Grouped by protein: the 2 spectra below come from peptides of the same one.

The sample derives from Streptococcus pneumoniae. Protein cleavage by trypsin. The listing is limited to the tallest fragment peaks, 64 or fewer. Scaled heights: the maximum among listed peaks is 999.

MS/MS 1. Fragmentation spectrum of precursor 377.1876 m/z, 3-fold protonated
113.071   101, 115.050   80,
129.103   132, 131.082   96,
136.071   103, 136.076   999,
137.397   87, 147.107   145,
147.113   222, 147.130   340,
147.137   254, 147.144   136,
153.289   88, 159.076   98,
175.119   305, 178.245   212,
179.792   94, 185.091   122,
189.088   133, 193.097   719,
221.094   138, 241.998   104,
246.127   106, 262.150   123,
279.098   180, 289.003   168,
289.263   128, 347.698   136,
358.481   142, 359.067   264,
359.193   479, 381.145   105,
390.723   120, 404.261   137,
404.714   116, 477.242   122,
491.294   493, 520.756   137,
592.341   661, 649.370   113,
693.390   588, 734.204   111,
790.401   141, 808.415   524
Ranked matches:
  TGYDTTSTKR (confident, 99%)
Peak labels:
131.082	a2
136.076	imm(Y)
159.076	b2
175.119	y1
189.088	internal TS
193.097	internal GY-28
221.094	internal GY
279.098	internal YD
404.261	y3
404.714	y7^2+
477.242	y8-18^2+
491.294	y4
592.341	y5
693.390	y6
790.401	y7-18
808.415	y7

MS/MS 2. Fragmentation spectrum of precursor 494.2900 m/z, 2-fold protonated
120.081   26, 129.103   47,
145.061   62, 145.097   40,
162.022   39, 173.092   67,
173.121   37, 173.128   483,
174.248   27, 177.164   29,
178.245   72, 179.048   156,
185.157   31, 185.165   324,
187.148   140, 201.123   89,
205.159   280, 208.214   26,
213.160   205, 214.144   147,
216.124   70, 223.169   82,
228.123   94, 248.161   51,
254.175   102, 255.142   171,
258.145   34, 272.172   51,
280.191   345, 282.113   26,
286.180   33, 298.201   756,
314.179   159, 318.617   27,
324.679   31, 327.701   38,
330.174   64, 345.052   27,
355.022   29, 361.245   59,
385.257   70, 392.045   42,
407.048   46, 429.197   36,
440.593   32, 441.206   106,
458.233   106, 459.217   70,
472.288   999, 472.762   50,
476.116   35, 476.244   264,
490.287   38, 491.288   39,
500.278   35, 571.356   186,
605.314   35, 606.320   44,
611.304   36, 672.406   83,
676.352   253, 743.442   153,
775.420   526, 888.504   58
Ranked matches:
  VLVADELTK (confident, 99%)
Peak labels:
129.103	y1-18
185.165	a2
213.160	b2
248.161	y2
361.245	y3
490.287	y4
605.314	y5
676.352	y6
775.420	y7
888.504	y8

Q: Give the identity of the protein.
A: Tagatose 1,6-diphosphate aldolase (lacD, Q97QL3).

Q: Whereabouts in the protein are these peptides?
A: VLVADELTK (54-62), TGYDTTSTKR (94-103).

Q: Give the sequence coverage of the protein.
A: Out of 326 residues, 19; that is 6%.